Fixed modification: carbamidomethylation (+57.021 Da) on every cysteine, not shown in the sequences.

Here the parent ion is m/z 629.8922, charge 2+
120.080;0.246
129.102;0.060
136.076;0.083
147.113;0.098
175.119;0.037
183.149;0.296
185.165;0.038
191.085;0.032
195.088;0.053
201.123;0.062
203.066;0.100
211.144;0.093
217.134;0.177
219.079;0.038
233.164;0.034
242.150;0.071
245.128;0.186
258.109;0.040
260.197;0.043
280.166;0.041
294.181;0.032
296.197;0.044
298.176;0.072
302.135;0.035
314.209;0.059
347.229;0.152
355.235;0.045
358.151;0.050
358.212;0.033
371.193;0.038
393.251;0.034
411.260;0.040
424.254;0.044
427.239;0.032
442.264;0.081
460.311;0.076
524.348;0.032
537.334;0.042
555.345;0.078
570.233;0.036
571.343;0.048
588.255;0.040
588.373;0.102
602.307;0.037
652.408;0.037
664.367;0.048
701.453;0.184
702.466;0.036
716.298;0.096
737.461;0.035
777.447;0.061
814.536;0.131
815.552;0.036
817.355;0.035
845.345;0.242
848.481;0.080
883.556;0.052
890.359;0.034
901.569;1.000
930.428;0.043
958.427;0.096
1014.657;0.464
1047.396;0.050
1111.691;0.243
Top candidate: FPISLLQISLK
Assignment confidence: 99%
Calculated monoisotopic mass: 1257.7697 Da
Precursor mass error: +0.1 ppm
Intensity explained: 65%
Source protein: Uncharacterized protein (g.40565, A0A1B6EX97)
Position in protein: 1183-1193
Peak labels:
  120.080 F immonium
  129.102 y1-H2O
  147.113 y1
  183.149 internal PI-CO
  201.123 internal IS
  211.144 internal PI
  217.134 a2
  242.150 internal LQ
  245.128 b2
  260.197 y2
  280.166 internal PIS-H2O
  296.197 internal ISL-H2O
  298.176 internal PIS
  314.209 internal ISL
  347.229 y3
  355.235 internal LLQ
  358.212 b3
  411.260 internal PISL
  427.239 b4-H2O
  442.264 internal SLLQ
  460.311 y4
  571.343 y5-NH3
  588.373 y5
  701.453 y6
  814.536 y7
  883.556 y8-H2O
  901.569 y8
  1014.657 y9

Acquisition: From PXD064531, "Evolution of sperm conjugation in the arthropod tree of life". Protein cleavage by trypsin. Instrument for these spectra: Orbitrap Fusion Lumos.